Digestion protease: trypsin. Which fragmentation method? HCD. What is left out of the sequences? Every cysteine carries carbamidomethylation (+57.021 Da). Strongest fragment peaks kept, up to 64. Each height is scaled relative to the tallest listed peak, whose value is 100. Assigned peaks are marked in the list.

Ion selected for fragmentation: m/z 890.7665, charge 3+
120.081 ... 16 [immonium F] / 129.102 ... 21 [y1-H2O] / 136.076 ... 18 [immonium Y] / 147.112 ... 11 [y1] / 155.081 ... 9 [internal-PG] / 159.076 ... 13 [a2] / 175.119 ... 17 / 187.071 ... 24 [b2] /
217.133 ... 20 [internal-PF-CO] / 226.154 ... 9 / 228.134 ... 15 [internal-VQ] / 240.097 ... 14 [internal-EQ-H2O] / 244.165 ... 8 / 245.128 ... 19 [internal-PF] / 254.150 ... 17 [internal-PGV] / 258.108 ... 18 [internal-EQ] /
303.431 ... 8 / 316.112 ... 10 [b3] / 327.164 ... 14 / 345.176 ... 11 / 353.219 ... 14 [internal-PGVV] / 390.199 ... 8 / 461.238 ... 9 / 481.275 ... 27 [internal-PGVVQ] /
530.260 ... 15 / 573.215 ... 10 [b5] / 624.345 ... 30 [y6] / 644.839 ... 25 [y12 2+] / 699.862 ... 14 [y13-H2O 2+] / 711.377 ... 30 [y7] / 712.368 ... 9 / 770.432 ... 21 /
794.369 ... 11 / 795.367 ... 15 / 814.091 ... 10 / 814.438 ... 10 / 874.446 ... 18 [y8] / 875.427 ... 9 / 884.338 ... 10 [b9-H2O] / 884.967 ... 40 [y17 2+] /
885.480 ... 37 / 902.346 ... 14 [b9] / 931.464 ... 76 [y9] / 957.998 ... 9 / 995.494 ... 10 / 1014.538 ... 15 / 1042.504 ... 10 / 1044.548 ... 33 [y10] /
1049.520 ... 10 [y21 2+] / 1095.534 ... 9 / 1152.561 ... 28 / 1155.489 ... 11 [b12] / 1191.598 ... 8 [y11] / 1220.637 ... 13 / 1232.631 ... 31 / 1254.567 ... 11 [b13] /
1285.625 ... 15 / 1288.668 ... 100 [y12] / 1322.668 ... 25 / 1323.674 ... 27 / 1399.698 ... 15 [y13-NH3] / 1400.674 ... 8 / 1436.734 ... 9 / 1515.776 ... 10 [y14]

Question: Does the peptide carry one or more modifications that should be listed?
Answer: Negative.

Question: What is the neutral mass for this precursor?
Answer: Applying (m/z − 1.00728) × 3 yields 2669.278 Da.

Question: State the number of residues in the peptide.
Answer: Peptide length = 26 residues.

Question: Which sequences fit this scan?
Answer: GEEQEGGSQPGVVQPFLGYSPSGHVK (99%)

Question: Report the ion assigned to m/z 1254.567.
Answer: The peak at m/z 1254.567 is b13: the first 13 residues (GEEQEGGSQPGVV), charge 1+.

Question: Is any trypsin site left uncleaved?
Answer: No missed sites.

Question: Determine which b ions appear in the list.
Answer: b2, b3, b5, b9, b12 and b13.

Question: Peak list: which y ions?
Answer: y1, y6, y7, y8, y9, y10, y11, y12, y14, y17 and y21.